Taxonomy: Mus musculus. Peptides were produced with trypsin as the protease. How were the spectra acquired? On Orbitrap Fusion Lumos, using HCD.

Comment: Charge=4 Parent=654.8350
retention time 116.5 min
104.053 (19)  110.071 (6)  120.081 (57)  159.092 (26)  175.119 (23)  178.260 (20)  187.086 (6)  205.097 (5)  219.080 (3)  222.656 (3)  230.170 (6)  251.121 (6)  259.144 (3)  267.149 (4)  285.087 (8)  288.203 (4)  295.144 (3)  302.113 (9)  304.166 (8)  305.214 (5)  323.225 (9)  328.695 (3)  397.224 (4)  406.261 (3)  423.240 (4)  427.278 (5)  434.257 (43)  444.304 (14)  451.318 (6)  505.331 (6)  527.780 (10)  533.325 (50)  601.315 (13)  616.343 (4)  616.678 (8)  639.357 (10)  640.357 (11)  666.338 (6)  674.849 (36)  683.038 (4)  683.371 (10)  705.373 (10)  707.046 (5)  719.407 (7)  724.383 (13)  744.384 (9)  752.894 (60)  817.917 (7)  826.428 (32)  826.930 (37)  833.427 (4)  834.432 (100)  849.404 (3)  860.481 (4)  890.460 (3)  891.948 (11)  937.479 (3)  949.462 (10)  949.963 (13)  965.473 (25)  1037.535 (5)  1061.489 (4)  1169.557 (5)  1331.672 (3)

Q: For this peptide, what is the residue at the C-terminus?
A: Arginine, R.

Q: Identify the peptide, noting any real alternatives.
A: [TMTpro]-EVWDMFGVFFFNHPDLRR - 99%

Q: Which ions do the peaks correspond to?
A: 175.12 = y_1, 444.30 = y_3, 222.66 = y_3²⁺, 328.70 = y_5²⁺, 397.22 = y_6²⁺, 527.78 = y_8²⁺, 601.32 = y_9²⁺, 674.85 = y_10²⁺, 724.38 = y_11²⁺, 752.89 = y_12²⁺, 826.43 = y_13²⁺, 891.95 = y_14²⁺, 949.46 = y_15²⁺, 434.26 = b_1, 533.33 = b_2, 719.41 = b_3, 834.43 = b_4, 965.47 = b_5, 1169.56 = b_7, 427.28 = y_3-NH3, 639.36 = y_5-NH3, 890.46 = y_7-NH3, 1037.54 = y_8-NH3, 1331.67 = y_10-NH3, 666.34 = y_10-NH3²⁺, 744.38 = y_12-NH3²⁺, 817.92 = y_13-NH3²⁺, 406.26 = a_1, 505.33 = a_2, 937.48 = a_5, 205.10 = FG internal, 267.15 = FF-CO internal, 295.14 = FF internal, 302.11 = WD internal, 304.17 = FGV internal, 104.05 = Imm-M, 110.07 = Imm-H, 120.08 = Imm-F, 159.09 = Imm-W, 305.21 = cleaved tag, 826.93 = y_13²⁺ iso1, 949.96 = y_15²⁺ iso1

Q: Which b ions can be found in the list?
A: b1, b2, b3, b4, b5 and b7.

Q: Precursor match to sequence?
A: Calculation gives m/z 654.8340, hence an error of +1.6 ppm.

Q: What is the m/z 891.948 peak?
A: The identity of the m/z 891.948 peak is y_14²⁺: the last 14 residues (MFGVFFFNHPDLRR), charge 2+.

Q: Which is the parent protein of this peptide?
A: NADH dehydrogenase [ubiquinone] iron-sulfur protein 3, mitochondrial (Ndufs3, Q9DCT2), residues 168 to 185.